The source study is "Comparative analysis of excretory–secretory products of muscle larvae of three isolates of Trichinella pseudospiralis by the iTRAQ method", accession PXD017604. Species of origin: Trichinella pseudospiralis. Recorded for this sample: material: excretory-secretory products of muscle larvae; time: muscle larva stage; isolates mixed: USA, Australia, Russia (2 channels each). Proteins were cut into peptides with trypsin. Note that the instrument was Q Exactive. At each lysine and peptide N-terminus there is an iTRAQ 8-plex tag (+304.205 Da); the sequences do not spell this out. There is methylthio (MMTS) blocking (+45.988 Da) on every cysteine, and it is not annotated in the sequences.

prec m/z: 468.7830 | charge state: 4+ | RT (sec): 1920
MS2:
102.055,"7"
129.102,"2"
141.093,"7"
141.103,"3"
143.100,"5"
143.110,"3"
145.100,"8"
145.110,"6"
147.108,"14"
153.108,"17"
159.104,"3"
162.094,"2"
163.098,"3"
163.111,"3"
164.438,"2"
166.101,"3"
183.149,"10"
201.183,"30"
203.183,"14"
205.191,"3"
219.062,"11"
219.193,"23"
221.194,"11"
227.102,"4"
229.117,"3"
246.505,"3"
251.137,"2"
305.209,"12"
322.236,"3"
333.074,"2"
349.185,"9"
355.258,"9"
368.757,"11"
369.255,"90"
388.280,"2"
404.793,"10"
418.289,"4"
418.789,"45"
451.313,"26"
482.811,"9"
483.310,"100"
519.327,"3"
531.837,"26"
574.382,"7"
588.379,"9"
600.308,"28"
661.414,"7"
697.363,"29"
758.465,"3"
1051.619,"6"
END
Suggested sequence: KVEPLPCK
How sure: 0.99
Modified residues: only the fixed ones | Chemical formula: C63[13C]21H146N19[15N]3O20S2 | Theoretical neutral mass: 1871.1141 Da | Explained intensity: 60% | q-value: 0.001 | Observed mass: 1871.103 Da | Stretches of unproven order: none
Marked peaks: 102.06: imm(E), 227.10: int(EP), 229.12: int(VE), 305.21: tag ion, 349.19: y3(2+), 369.26: b1(2+), 418.79: b2(2+), 451.31: y1, 483.31: b3(2+), 531.84: b4(2+), 588.38: b5(2+), 600.31: y2, 697.36: y3